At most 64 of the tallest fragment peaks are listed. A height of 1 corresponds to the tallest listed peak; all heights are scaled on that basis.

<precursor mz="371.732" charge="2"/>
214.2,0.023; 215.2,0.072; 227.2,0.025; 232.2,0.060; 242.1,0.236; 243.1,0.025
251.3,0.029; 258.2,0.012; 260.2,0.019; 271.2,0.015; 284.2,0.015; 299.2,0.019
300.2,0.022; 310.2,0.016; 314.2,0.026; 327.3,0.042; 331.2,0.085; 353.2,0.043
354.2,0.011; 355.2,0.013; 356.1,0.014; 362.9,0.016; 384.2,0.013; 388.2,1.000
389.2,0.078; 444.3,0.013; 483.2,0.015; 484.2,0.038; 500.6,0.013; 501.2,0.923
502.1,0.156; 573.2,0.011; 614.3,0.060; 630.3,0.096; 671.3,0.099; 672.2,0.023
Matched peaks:
- 215.2: y2-NH3
- 232.2: y2
- 242.1: b3
- 251.3: y5(2+)
- 314.2: y3-NH3
- 327.3: a4
- 331.2: y3
- 388.2: y4
- 389.2: y4 isotope
- 484.2: y5-NH3
- 501.2: y5
- 502.1: y5 isotope
- 614.3: y6
- 671.3: y7
- 672.2: y7 isotope
Putative IDs: {"AGILGVGR": "99%"}
Monoisotopic mass: 741.4497 Da | Bond coverage: 6 of 7 | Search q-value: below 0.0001 | Measured neutral mass: 741.449 Da | Stretches of unproven order: G7-R8

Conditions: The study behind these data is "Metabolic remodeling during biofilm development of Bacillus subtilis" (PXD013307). Organism: Bacillus subtilis subsp. subtilis NCIB 3610 = ATCC 6051 = DSM 10. Conditions of this sample: strain: NCIB 3610; material: pellicle biofilm cells; time: 28 h. For digestion, trypsin was used. The experiment used HCD for fragmentation. Fragments were measured at unit resolution, so match them within 0.5 m/z.